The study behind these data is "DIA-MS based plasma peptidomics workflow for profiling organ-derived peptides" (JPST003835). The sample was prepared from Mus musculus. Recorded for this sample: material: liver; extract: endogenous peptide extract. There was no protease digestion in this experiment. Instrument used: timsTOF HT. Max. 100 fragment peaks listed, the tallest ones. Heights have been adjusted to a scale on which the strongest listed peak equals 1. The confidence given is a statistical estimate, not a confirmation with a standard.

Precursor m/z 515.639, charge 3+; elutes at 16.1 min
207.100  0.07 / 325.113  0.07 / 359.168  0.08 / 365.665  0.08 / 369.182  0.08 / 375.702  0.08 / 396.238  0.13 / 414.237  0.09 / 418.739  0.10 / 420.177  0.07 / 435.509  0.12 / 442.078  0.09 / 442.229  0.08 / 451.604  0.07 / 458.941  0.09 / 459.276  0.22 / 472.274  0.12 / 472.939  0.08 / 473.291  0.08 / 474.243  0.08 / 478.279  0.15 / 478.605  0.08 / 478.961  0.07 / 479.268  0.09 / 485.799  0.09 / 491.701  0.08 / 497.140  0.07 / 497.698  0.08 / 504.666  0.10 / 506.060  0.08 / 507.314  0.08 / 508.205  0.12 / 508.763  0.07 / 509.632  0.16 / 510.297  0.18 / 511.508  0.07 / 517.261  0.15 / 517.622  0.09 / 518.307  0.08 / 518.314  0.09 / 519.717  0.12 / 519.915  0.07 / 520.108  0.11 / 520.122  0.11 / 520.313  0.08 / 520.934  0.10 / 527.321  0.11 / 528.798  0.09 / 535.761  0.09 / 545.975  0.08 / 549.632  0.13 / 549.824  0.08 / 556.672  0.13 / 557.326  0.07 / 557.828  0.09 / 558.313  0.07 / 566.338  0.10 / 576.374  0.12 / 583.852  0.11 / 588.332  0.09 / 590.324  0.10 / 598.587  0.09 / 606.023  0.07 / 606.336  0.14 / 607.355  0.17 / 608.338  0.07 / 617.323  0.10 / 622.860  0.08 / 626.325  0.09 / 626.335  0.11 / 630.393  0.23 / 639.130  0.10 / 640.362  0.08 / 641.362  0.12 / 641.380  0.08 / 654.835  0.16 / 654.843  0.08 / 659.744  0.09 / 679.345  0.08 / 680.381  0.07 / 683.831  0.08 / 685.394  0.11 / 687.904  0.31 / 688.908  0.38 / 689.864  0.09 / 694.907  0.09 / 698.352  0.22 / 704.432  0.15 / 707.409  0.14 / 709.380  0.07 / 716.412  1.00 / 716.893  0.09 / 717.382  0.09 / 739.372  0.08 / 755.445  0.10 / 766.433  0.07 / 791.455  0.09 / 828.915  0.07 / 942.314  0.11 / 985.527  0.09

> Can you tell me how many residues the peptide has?
Residues: 14.

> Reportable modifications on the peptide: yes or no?
None.

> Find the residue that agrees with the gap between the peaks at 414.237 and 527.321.
The gap comes to 113.084. The residue that fits is leucine or isoleucine (L/I), residue mass 113.084.

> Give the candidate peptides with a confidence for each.
LGDKINLSQKKTSL
Posterior probability: 99%
Lower-ranked matches: none in contention

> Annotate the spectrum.
396.238: y7++, 414.237: b4, 458.941: y12+++, 509.632: prec-H2O+++, 510.297: b5-NH3, 527.321: b5, 557.828: y10-NH3++, 566.338: y10++, 576.374: y5, 630.393: y11++, 641.362: b6, 687.904: y12++, 704.432: y6, 707.409: b13++, 716.412: y13++, 791.455: y7